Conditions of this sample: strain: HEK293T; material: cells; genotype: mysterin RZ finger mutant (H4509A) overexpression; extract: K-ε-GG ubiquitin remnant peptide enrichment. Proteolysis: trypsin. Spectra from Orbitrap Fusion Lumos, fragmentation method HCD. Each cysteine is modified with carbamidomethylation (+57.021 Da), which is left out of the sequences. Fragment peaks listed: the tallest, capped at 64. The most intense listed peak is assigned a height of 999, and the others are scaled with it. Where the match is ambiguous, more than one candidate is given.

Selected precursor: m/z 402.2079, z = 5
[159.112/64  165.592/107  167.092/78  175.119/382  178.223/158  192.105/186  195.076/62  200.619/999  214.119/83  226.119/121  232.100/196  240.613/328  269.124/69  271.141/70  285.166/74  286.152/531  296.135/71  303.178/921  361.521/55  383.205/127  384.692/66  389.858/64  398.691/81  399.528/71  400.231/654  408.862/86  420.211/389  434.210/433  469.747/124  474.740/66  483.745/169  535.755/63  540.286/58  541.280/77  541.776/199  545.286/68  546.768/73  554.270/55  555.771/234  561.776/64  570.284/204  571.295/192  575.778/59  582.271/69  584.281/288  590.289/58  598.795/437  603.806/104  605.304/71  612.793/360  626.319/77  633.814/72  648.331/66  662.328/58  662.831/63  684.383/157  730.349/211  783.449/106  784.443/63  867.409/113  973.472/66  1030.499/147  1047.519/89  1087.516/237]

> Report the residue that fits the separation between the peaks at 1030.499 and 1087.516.
The peaks are 57.017 apart, matching glycine (G) with residue mass 57.021.

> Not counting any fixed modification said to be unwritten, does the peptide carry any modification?
Yes, the following: a diglycine remnant of ubiquitin on K2.

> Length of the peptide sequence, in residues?
17 residues long.

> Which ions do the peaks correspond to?
175.119: y1 +R; 303.178: y2 +Q; 400.231: y3 +P; 200.619: y3^2+; 571.295: y5 +GN; 286.152: y5^2+; 684.383: y6 +L; 783.449: y7 +V; 1030.499: b8; 1087.516: b9 +G; 612.793: b10^2+ +H; 408.862: b10^3+; 662.328: b11^2+ +V; 285.166: y2-H2O; 383.205: y3-NH3; 192.105: y3-NH3^2+; 554.270: y5-NH3; 535.755: b9-NH3^2+; 226.119: internal PQ; 269.124: internal GNP; 296.135: internal TGH; 662.831: b11^2+ isotope

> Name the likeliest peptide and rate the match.
DK(+114.04)ADRTQTGHVLGNPQR [99%]

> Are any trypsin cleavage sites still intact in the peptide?
Yes: after R5 (1 in all).

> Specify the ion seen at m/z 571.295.
That's y5 at m/z 571.295, in other words the last 5 residues (GNPQR), charge 1+.

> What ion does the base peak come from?
m/z 200.619 is due to y3^2+, that is, the last 3 residues (PQR), charge 2+.